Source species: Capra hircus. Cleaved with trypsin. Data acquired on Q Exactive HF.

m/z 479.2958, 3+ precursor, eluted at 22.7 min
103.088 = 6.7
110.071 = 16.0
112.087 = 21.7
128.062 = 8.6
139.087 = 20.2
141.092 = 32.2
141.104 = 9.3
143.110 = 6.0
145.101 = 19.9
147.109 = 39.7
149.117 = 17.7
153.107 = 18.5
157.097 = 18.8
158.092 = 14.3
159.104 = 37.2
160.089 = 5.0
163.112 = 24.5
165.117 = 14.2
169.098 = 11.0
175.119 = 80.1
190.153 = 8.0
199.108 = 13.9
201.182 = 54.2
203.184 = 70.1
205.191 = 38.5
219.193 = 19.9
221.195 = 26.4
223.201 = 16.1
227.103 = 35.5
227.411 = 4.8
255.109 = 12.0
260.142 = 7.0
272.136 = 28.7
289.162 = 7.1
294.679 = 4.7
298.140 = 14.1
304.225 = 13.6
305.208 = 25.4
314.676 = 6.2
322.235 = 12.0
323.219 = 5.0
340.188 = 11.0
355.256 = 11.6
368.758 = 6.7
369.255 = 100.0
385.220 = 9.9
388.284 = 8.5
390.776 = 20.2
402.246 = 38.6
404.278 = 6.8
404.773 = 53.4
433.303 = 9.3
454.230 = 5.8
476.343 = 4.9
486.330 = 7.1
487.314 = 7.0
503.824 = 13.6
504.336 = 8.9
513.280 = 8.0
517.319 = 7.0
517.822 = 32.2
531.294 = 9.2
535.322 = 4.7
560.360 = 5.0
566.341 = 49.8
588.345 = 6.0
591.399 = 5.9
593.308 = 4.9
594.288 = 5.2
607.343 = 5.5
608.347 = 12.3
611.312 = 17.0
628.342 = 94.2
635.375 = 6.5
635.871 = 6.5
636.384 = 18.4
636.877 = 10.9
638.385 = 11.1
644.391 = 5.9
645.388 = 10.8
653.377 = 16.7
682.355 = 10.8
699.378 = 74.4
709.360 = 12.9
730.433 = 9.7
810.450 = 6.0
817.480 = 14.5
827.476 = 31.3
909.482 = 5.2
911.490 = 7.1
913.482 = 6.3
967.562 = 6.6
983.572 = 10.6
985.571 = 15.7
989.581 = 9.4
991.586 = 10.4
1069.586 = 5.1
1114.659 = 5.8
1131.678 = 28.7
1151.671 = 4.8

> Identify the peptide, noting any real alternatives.
[iTRAQ8plex]-K[iTRAQ8plex]APEINR
Confidence in the match: very strong
Also possible: nothing close

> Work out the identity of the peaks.
y1 (175.12); y2 (289.16); y3 (402.25); y4 (531.29); y5 (628.34); y5 2+ (314.68); y6 (699.38); b1 2+ (369.26); b2 2+ (404.77); b4 2+ (517.82); y1-NH3 (158.09); y2-NH3 (272.14); y3-NH3 (385.22); y4-H2O (513.28); y5-NH3 (611.31); y6-NH3 (682.36); APE internal (298.14); PEI internal (340.19); PEIN internal (454.23); immonium R-NH3 (112.09)